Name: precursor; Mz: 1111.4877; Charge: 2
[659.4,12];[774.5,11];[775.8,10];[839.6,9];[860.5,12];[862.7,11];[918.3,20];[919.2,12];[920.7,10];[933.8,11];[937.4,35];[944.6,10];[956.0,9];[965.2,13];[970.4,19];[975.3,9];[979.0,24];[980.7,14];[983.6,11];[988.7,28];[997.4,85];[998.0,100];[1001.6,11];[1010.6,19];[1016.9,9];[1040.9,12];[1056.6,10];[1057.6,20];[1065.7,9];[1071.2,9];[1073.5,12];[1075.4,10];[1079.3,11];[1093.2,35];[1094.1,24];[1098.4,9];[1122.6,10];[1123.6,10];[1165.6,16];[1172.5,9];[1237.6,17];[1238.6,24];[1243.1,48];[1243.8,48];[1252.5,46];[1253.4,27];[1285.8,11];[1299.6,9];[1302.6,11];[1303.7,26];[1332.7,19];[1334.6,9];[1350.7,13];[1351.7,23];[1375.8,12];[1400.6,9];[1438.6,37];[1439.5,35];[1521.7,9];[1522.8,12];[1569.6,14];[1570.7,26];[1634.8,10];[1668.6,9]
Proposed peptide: DIPLDVMWSDIDYM[Oxidation]DSYK (prob. 0.99)
Mods: oxidation on M14; Formula: C99H144N20O34S2; Theoretical neutral mass: 2220.9595 Da; Bond coverage: 10 of 17; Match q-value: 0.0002
Peak assignments:
m/z 659.4: y5
m/z 937.4: y7
m/z 1165.6: y9
m/z 1252.5: y10
m/z 1438.6: y11
m/z 1569.6: y12
m/z 1668.6: y13
m/z 997.4: y16^2
m/z 970.4: b8
m/z 1057.6: b9
m/z 1172.5: b10
m/z 1400.6: b12
m/z 1253.4: y10+i
m/z 1439.5: y11+i

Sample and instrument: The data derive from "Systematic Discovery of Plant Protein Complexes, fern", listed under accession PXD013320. Source species: Ceratopteris richardii. Recorded for this sample: run type: fraction series; material: frond extract; extract: native extract, size exclusion chromatography. Proteolysis: trypsin. The measurements were made on Orbitrap Fusion. Fragment masses are of low resolution, good to about 0.5 m/z.